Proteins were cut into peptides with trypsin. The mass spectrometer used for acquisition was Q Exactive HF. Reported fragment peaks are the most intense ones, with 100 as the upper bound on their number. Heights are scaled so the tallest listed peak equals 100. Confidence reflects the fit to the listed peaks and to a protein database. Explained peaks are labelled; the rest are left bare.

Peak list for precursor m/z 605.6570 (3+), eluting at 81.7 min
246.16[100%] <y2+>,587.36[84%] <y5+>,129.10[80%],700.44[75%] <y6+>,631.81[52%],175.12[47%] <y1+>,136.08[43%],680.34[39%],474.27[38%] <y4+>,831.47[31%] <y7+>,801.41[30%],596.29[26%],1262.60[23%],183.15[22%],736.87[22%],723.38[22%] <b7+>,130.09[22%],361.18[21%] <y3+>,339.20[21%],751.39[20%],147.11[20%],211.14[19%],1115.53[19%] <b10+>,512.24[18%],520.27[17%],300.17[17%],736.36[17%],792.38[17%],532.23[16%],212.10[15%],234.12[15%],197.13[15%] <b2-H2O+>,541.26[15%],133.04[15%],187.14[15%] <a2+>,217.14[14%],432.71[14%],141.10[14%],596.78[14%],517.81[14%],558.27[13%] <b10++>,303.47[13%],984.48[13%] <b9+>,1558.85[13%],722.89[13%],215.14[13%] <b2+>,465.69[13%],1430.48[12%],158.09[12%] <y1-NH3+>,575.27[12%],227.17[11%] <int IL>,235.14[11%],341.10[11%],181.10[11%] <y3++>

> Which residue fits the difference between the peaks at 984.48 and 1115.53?
Between the peaks lies a gap of 131.05, matching methionine (M), for which the residue mass is 131.04.

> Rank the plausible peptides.
LTGKHGENFMILLDAR
How sure: 0.99
Alternatives: -

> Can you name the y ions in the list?
y1, y2, y3, y4, y5, y6 and y7.